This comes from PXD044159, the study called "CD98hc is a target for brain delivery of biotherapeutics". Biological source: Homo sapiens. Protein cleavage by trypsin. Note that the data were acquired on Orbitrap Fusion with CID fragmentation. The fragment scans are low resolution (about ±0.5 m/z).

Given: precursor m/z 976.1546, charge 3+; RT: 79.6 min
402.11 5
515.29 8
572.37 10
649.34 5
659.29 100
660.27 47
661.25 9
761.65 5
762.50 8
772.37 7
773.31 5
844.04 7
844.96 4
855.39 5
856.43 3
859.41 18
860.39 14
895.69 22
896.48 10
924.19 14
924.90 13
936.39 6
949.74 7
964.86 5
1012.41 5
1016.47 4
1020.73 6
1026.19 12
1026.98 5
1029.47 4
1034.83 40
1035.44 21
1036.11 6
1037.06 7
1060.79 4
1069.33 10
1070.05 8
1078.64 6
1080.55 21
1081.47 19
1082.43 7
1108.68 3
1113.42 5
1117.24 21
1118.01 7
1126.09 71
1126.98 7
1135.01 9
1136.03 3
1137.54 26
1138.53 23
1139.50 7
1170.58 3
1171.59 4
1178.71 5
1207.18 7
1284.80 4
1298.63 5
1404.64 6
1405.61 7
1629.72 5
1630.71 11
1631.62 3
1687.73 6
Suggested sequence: [+229.1629]-GDIGP[+15.9949]P[+15.9949]GPQGPP[+15.9949]GPQGPNGLSIP[+15.9949]GEQGR [long shot, 35%]
Peak annotations: [(402.11, "b2"), (515.29, "b3"), (572.37, "b4 or y11++"), (649.34, "y13++"), (659.29, "y6"), (660.27, "y6 isotope"), (772.37, "y7"), (844.04, "b16++"), (855.39, "b7"), (856.43, "b7 isotope"), (859.41, "y8"), (895.69, "y18++"), (924.19, "y19++"), (1012.41, "y10-NH3"), (1029.47, "y10"), (1034.83, "b20++"), (1080.55, "b9"), (1135.01, "b22++"), (1137.54, "b10"), (1138.53, "b10 isotope"), (1404.64, "b13"), (1629.72, "b15")]